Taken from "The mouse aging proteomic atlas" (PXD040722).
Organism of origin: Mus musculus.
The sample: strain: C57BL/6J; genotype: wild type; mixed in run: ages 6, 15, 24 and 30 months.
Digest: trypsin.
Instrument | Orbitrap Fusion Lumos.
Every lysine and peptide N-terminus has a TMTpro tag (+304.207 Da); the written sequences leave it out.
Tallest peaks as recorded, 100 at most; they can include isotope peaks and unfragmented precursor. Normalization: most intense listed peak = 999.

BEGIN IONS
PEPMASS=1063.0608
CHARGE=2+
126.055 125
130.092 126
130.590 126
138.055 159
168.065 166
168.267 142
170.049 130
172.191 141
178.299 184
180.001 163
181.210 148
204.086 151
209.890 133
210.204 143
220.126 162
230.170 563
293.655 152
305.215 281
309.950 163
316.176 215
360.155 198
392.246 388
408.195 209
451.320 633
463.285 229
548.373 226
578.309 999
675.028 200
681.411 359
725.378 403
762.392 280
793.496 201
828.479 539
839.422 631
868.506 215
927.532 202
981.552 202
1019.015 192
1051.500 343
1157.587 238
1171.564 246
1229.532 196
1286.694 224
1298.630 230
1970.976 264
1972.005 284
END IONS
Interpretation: SADFNPDFVFTEK
ID confidence: 99%
Modified residues: only the fixed ones
Chemical formula: C86[13C]14H147N17[15N]4O29
Calculated mass: 2124.1025 Da
Mass error: +2.2 ppm
Cleavages seen: 9 of 12
Protein match: Probable ATP-dependent RNA helicase DDX27 (Ddx27, Q921N6)
Stretches of unproven order: P6-D7, F8-V9, T11-E12
Annotated peaks: 305.215 (tag ion) | 360.155 (internal-PDF) | 392.246 (b1) | 451.320 (y1) | 463.285 (b2) | 578.309 (b3) | 681.411 (y3) | 725.378 (b4) | 828.479 (y4) | 839.422 (b5) | 1051.500 (b7) | 1286.694 (y8)